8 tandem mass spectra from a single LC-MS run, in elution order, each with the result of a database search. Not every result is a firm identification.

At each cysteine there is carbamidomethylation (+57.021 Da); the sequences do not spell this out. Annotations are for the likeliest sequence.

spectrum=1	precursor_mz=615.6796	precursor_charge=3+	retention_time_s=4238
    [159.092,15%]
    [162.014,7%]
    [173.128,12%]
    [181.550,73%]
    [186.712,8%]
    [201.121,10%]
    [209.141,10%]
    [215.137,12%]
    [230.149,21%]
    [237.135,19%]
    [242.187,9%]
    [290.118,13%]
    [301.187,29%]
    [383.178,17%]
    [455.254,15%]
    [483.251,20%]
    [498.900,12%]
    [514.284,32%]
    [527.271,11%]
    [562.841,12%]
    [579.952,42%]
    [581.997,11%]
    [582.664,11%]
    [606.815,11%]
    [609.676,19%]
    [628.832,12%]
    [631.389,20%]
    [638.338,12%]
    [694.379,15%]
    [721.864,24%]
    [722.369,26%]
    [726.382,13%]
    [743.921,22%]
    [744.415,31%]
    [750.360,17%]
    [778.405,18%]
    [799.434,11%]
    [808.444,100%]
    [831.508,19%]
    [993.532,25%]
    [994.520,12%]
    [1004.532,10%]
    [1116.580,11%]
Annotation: 631.389 -> y5+; 831.508 -> y7+; 694.379 -> y11++; 743.921 -> y12++; 808.444 -> y13++; 581.997 -> y14+++; 230.149 -> b2+; 628.832 -> y10-H2O++; 799.434 -> y13-H2O++; 609.676 -> parent-H2O+++; 159.092 -> imm(W)
Possible identities:
1. TKEVIQEWSLTNIKR (0.90)
Mods: none | Calculated monoisotopic mass: 1844.0156 Da | Bonds covered: 6 of 14

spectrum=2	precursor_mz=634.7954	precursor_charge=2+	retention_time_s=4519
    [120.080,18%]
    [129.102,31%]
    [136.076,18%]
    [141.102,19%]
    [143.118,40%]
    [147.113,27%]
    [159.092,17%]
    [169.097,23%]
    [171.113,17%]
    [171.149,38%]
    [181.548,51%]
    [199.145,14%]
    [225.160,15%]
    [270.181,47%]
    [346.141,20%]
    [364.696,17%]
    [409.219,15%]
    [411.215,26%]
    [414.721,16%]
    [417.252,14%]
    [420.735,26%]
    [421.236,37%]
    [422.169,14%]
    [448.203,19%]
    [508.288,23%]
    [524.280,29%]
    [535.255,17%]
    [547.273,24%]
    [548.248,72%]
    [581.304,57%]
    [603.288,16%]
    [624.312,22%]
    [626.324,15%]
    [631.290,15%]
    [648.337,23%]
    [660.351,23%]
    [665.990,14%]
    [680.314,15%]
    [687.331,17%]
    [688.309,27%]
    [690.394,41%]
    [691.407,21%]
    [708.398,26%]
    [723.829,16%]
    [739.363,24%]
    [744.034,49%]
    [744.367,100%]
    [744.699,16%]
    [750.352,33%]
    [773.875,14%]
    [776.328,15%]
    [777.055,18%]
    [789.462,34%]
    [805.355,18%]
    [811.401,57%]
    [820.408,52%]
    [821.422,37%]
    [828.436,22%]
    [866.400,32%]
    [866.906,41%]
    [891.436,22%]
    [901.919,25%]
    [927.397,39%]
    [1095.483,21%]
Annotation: 147.113 -> y1+; 422.169 -> y3+; 535.255 -> y4+; 648.337 -> y5+; 811.401 -> y6+; 129.102 -> y1-H2O+; 136.076 -> imm(Y)
Possible identities:
1. GGDEVYLLCDK (0.90)
Mods: only the fixed ones | Calculated monoisotopic mass: 1267.5755 Da | Bonds covered: 5 of 10

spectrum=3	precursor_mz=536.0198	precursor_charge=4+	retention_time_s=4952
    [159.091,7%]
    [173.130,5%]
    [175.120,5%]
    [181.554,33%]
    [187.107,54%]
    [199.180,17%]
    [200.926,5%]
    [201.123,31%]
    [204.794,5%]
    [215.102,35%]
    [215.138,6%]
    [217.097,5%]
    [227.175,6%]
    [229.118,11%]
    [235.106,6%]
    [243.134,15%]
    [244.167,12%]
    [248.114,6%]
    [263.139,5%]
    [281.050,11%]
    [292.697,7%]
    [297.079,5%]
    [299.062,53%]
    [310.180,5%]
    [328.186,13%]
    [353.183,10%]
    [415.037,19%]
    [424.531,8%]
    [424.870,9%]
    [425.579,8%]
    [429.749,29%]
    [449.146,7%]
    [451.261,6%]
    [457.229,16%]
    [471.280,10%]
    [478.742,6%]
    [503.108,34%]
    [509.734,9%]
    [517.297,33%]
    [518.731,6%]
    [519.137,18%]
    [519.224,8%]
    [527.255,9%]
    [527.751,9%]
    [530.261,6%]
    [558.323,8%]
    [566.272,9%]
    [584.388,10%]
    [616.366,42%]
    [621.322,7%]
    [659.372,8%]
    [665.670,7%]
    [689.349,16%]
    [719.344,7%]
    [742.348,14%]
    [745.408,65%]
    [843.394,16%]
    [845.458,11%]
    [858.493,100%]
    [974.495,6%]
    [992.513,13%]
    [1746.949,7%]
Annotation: no ion series assigned
Possible identities: unassigned
Some peaks fit a peptide that may have been co-isolated: DVLEVGELAK, 2+, precursor 536.80. Ions: 215.102 -> b2+; 328.186 -> b3+; 457.229 -> b4+; 517.297 -> y5+; 616.366 -> y6+; 745.408 -> y7+; 858.493 -> y8+

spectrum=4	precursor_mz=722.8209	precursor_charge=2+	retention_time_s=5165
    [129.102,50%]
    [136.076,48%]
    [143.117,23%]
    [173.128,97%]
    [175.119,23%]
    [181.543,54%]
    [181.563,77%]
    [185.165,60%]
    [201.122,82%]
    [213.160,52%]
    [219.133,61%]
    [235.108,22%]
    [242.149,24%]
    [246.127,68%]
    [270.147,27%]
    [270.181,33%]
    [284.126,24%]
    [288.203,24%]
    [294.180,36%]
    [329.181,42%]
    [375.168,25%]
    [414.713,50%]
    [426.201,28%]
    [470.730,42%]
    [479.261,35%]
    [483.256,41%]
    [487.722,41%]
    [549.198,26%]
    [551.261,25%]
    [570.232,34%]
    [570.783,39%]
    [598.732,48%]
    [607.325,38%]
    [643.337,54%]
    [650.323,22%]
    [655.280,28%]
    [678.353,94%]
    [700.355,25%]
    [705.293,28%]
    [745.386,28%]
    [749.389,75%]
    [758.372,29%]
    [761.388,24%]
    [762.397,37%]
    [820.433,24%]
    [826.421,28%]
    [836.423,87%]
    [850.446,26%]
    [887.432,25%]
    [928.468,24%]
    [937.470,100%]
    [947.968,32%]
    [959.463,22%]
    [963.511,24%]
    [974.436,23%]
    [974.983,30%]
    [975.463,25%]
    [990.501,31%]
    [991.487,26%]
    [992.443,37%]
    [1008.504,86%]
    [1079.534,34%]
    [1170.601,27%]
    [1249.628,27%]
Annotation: 219.133 -> y2+; 213.160 -> b2+; 270.181 -> b3+; 643.337 -> b6+; 758.372 -> b7+; 992.443 -> b9+; 201.122 -> y2-H2O+; 974.436 -> b9-H2O+; 185.165 -> a2+
Possible identities:
1. IVGPEFDSM[Oxidation]M[Oxidation]STV (0.99)
Mods: oxidation on M9 and oxidation on M10 | Calculated monoisotopic mass: 1443.6262 Da | Bonds covered: 6 of 12
Likely interfering peptide: TVQTAAANAASTAATSAAQNAFK, 3+, precursor 722.70. Ions: 294.180 -> y2+; 329.181 -> b3+; 479.261 -> y4+; 678.353 -> y6+; 749.389 -> y7+; 836.423 -> y8+; 937.470 -> y9+; 1008.504 -> y10+

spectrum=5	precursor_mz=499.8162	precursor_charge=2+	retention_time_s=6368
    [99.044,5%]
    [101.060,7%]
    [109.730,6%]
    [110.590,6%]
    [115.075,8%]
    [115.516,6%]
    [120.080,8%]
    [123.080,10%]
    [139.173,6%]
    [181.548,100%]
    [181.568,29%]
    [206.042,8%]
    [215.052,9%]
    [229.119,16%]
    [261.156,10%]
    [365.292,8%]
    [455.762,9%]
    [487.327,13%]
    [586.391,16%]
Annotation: 586.391 -> y5+; 229.119 -> b2+
Possible identities:
1. EVAIQVLVK (0.65)

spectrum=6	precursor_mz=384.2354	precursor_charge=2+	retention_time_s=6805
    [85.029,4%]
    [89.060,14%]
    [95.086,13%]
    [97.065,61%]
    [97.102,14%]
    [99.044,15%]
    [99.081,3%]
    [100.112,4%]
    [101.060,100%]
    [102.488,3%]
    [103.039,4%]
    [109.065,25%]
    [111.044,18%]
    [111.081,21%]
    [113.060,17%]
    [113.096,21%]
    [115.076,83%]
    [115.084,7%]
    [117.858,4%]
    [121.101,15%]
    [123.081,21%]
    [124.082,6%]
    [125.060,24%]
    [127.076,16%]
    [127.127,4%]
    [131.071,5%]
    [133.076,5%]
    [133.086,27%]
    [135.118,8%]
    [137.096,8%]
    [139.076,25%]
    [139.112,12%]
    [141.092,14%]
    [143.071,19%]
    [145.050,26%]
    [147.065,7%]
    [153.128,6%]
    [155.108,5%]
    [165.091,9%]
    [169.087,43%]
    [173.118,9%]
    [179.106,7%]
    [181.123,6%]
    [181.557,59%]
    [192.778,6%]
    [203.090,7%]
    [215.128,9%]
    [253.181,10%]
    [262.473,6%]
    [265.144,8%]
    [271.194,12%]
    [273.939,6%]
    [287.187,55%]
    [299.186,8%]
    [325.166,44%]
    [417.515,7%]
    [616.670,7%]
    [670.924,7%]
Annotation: no ion series assigned
Possible identities: unidentified

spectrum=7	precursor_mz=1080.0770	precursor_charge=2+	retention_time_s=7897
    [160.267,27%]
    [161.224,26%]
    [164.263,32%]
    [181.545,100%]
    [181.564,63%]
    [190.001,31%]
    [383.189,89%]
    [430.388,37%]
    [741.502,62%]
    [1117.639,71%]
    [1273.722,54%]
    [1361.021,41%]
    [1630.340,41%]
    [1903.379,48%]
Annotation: 741.502 -> y7+; 1117.639 -> y10+; 1273.722 -> y12+; 383.189 -> b4-H2O+
Possible identities:
1. DLTAVSNNAGVDNFGLGLLLR (0.60)

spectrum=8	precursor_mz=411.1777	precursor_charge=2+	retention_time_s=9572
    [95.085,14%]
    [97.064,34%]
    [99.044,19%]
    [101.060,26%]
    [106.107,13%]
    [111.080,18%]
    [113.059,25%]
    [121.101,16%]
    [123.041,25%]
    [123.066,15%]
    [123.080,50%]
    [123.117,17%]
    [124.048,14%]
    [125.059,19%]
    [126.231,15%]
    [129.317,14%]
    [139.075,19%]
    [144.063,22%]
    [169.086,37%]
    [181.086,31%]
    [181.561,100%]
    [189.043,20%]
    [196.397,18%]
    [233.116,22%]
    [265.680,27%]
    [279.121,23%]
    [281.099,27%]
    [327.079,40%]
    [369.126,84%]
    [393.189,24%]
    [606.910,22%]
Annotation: no ion series assigned
Possible identities: none found

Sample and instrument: The sample was taken from Mus musculus. Urea lysis, TCEP reduction, iodoacetamide alkylation, overnight trypsin digestion, C18 ZipTip desalting; nano-LC C18 50 cm column, 190 min gradient, Orbitrap Fusion Eclipse, positive mode, data-dependent HCD, label-free. Sample details: strain: immortalized bone-marrow-derived macrophages (iBMDM); material: cells; genotype: wild type; treatment: Pam3CSK4 priming then transfected Kdo2-lipid A (double stimulation); time: 6 h priming then 24 h transfection. Digestion protease: trypsin. Fragmented by HCD.